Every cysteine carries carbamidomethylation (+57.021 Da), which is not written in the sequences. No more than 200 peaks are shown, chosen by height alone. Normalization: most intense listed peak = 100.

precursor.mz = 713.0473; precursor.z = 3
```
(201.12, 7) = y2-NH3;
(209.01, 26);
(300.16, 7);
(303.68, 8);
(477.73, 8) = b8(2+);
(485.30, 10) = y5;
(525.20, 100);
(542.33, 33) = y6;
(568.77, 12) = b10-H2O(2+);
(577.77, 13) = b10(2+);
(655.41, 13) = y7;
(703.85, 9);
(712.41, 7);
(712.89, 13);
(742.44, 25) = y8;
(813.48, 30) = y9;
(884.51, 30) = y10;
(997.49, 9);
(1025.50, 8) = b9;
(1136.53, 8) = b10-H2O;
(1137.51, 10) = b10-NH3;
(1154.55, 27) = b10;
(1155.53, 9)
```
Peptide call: QYEHPVTVAEVAASIGPGLAK
Probability correct: 0.90
Matched intensity: 56%
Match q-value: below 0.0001
Precursor neutral mass: 2136.120 Da
Order not shown by the fragments: Q1-V8, P17-K21

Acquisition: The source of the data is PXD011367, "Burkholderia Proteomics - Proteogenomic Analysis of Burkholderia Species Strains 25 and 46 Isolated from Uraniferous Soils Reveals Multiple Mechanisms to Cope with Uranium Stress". The specimen is from Burkholderia sp. H5.7(2011). Sample conditions: strain: SRS-46; genome: SAMN08567954; material: cells; treatment: untreated (no uranium); dose: 0 µM uranium; time: 1 day; medium: 4 M medium with 0.04% yeast extract. The proteins had been digested by trypsin. The measurements were made on Q Exactive.